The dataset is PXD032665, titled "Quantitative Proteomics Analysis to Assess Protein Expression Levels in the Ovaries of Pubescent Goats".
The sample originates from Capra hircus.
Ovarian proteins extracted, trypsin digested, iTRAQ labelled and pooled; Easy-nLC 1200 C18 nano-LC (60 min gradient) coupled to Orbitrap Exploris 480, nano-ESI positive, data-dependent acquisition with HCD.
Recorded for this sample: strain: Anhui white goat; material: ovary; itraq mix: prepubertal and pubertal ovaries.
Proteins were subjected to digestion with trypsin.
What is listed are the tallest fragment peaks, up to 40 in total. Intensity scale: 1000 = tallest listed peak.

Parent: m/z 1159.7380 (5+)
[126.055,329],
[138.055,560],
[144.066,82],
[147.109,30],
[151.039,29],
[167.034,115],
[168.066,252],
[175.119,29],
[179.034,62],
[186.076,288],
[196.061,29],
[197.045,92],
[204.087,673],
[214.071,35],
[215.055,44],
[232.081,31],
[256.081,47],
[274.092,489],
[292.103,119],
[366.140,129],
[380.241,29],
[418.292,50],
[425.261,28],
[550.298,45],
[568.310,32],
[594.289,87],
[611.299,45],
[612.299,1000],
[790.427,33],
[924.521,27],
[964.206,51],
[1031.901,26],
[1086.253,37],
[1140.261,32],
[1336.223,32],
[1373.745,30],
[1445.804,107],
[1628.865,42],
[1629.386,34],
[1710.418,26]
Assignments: ox HexNAc 204.087, ox HexNAc fragment 138.055, ox NeuAc-H2O 274.092, ox HexNAc-H2O 186.076, ox HexNAc-2H2O 168.066, ox HexHexNAc 366.140, ox NeuAc 292.103, Y1++ 1445.804, ox HexNAc fragment 144.066, Y1+++ 964.206, b1 418.292, b4 790.427, b9 1373.745, y1 175.119, y3 425.261, Y2+++ 1031.901
Suggested sequence: (+304.21)-IQEDEILLDK(+304.21)N(+3105.11)ITEHIR selected as M+2
Certainty: good, 90%
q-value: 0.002
From protein: Lipid-binding serum glycoprotein N-terminal domain-containing protein (A0A8C2P7J3)
Taxon: Capra hircus
Measured neutral mass: 5793.654 Da (M+2 peak)